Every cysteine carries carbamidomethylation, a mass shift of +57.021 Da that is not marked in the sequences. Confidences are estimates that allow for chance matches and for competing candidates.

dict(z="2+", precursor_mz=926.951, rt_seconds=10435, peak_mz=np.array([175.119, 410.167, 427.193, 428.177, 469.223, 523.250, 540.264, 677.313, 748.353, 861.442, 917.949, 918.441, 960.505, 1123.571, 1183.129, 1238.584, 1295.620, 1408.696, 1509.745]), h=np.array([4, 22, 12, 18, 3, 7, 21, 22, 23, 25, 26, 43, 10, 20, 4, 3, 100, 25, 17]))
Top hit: QSQTIGDYVLAHAYMR
Confidence: 0.99
Intensity explained: 92%
Cleavages seen: 12 of 15
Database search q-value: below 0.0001
Organism: Pseudomonas putida
Precursor neutral mass: 1851.887 Da
Fragment annotation:
175.119 y(1)
469.223 y(3)
540.264 y(4)
677.313 y(5)
748.353 y(6)
861.442 y(7)
960.505 y(8)
1123.571 y(9)
1238.584 y(10)
1295.620 y(11)
1408.696 y(12)
1509.745 y(13)
427.193 b(4)-H2O
428.177 b(4)-NH3
917.949 precursor-H2O^2
918.441 precursor-NH3^2

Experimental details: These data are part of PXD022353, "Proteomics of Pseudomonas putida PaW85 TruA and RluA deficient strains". The origin of the sample is Pseudomonas putida KT2440. Conditions of this sample: strain: PaW85 (KT2440 isogenic); material: whole cells; genotype: wild type; medium: M9 glucose + casamino acids; time: mid-log phase. Enzyme used for proteolysis: trypsin. Instrument used: LTQ Orbitrap XL.